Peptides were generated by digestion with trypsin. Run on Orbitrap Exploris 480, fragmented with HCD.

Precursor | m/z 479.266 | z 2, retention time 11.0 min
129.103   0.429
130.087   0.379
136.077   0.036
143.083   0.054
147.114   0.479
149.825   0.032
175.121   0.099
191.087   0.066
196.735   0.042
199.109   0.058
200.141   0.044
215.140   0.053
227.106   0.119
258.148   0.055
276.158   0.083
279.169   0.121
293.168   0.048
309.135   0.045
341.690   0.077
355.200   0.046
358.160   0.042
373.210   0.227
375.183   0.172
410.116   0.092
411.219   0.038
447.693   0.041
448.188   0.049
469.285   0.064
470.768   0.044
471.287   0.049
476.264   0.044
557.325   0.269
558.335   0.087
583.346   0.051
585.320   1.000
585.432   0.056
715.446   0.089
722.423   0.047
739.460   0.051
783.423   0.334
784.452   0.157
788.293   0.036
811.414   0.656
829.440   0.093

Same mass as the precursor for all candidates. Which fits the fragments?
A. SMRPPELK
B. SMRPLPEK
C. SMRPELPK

Option B, SMRPLPEK.

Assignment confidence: 99%
Peak labels: 147.114 [y1+], 276.158 [y2+], 373.210 [y3+], 583.346 [y5+], 739.460 [y6+], 375.183 [b3+], 585.320 [b5+], 293.168 [b5++], 341.690 [b6++], 811.414 [b7+], 129.103 [y1-H2O+], 130.087 [y1-NH3+], 258.148 [y2-H2O+], 355.200 [y3-H2O+], 722.423 [y6-NH3+], 358.160 [b3-NH3+], 191.087 [a2+], 557.325 [a5+], 783.423 [a7+], 199.109 [PE-CO internal], 227.106 [PE internal]